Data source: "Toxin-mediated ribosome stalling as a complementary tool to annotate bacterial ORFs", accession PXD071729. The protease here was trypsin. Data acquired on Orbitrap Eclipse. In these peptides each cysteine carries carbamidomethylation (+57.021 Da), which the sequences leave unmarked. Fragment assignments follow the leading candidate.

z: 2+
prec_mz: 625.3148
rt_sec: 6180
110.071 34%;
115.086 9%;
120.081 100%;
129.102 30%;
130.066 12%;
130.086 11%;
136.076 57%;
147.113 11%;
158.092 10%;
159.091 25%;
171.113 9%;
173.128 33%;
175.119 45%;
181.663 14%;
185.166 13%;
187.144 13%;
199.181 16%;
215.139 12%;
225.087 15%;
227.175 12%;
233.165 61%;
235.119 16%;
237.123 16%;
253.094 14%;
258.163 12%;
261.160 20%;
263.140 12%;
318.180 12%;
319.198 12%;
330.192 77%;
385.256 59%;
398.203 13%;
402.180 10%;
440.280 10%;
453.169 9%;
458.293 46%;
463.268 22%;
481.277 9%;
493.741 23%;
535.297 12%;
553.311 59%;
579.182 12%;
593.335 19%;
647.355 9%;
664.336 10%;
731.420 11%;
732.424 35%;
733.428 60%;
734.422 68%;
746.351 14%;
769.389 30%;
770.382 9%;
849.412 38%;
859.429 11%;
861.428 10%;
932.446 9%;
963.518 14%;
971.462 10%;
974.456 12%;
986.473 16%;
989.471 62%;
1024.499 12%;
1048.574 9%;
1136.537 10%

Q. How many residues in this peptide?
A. Peptide length = 11 residues.

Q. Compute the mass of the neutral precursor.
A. The neutral mass is 1248.615 Da, from (m/z − 1.00728) × 2.

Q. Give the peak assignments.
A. 147.113 (y1), 319.198 (y3), 553.311 (y5), 769.389 (y7), 932.446 (y8), 989.471 (y9), 1136.537 (y10), 261.160 (b2), 318.180 (b3), 129.102 (y1-H2O), 130.086 (y1-NH3), 535.297 (y5-H2O), 664.336 (y6-H2O), 971.462 (y9-H2O), 233.165 (a2), 110.071 (H immonium), 120.081 (F immonium), 136.076 (Y immonium)

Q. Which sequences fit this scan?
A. LFGYSEPHATK
P(correct): 0.99

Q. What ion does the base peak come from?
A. m/z 120.081 = F immonium; the immonium ion of phenylalanine.

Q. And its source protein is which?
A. ATP-dependent Clp protease adapter protein ClpS (clpS, P9WPC1), residues 50 to 60.

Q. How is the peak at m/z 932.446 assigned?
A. The identity of the m/z 932.446 peak is y8: the last 8 residues (YSEPHATK), charge 1+.